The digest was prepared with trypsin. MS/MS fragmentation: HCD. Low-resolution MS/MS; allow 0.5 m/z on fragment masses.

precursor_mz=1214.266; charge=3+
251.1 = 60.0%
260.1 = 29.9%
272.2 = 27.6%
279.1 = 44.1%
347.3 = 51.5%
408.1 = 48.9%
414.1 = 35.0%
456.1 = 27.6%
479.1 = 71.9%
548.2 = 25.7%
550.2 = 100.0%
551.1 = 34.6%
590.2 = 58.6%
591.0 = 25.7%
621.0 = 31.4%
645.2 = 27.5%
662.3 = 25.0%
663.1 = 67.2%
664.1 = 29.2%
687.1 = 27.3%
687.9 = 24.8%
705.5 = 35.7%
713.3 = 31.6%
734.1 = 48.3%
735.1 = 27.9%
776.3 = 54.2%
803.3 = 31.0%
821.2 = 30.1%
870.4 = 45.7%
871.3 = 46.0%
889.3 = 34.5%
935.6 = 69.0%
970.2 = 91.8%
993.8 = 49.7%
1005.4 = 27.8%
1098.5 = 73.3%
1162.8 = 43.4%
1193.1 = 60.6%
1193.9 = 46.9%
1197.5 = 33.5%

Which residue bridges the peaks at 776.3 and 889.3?
The gap amounts to 113.0; the matching residue is leucine or isoleucine (L/I) at residue mass 113.1.

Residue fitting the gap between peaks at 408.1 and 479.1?
Peak-to-peak difference 71.0; matches alanine (A), residue mass 71.0.

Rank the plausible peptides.
DYEAALASLAALKEPIDAYFDHTM(ox)VIADNESLK (very high, 99%)

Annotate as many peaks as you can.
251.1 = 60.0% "a2"
260.1 = 29.9% "y2"
272.2 = 27.6% "unknown"
279.1 = 44.1% "b2"
347.3 = 51.5% "y3"
408.1 = 48.9% "b3"
414.1 = 35.0% "unknown"
456.1 = 27.6% "unknown"
479.1 = 71.9% "b4"
548.2 = 25.7% "unknown"
550.2 = 100.0% "b5"
551.1 = 34.6% "b5 iso1"
590.2 = 58.6% "y5"
591.0 = 25.7% "unknown"
621.0 = 31.4% "unknown"
645.2 = 27.5% "b6-H2O"
662.3 = 25.0% "y17 3+"
663.1 = 67.2% "b6"
664.1 = 29.2% "b6 iso1"
687.1 = 27.3% "y6-H2O or y12 2+"
687.9 = 24.8% "unknown"
705.5 = 35.7% "unknown"
713.3 = 31.6% "unknown"
734.1 = 48.3% "b7"
735.1 = 27.9% "b7 iso1"
776.3 = 54.2% "y7"
803.3 = 31.0% "b8-H2O"
821.2 = 30.1% "b8"
870.4 = 45.7% "unknown"
871.3 = 46.0% "unknown"
889.3 = 34.5% "y8"
935.6 = 69.0% "y16 2+"
970.2 = 91.8% "unknown"
993.8 = 49.7% "unknown"
1005.4 = 27.8% "b10"
1098.5 = 73.3% "unknown"
1162.8 = 43.4% "y20 2+"
1193.1 = 60.6% "unknown"
1193.9 = 46.9% "unknown"
1197.5 = 33.5% "unknown"

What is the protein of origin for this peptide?
Glycine--tRNA ligase beta subunit (glyS, P54381), residues 621 to 653.

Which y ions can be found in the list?
y2, y3, y5, y7, y8, y16, y17 and y20.

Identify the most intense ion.
You are looking at b5 at m/z 550.2, which corresponds to the first 5 residues (DYEAA), charge 1+.

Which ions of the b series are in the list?
b2, b3, b4, b5, b6, b7, b8 and b10.